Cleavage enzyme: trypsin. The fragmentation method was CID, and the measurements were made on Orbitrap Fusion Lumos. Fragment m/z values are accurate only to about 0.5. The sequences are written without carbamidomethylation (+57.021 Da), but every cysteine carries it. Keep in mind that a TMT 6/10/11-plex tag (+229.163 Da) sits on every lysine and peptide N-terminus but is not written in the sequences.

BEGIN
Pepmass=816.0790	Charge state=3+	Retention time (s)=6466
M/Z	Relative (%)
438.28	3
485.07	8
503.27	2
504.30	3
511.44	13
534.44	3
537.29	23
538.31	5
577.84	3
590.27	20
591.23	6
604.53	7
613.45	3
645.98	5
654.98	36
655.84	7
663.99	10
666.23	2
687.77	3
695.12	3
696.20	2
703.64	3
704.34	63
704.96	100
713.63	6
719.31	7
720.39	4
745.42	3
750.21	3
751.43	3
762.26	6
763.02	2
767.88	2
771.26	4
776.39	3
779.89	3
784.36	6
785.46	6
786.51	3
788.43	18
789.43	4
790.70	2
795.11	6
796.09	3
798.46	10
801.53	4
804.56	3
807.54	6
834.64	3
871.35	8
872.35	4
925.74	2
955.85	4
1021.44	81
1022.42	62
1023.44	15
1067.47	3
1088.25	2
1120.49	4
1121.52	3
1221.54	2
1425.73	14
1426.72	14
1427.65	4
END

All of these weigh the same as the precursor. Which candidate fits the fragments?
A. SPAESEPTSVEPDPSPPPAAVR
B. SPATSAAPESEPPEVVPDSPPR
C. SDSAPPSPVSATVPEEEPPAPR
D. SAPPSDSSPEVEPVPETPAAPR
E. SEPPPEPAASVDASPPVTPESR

C. How many b and y ions does each candidate match? 3 for A, 3 for B, 14 for C, 6 for D and 4 for E.

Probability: 99%
Assigned peaks: {"y9": 1021.44, "b13-H2O++": 704.34, "y9 iso1": 1022.42, "b12-H2O++": 654.98, "y5": 537.29, "b4": 590.27, "y15++": 788.43, "b13 iso1": 1426.72, "b13": 1425.73, "y9++": 511.44, "b12++": 663.99, "b7": 871.35, "b4 iso1": 591.23, "b6": 784.36, "y5 iso1": 538.31, "b7 iso1": 872.35, "y10": 1120.49, "y10 iso1": 1121.52, "b11++": 613.45, "b9": 1067.47, "y6": 666.23, "y11": 1221.54}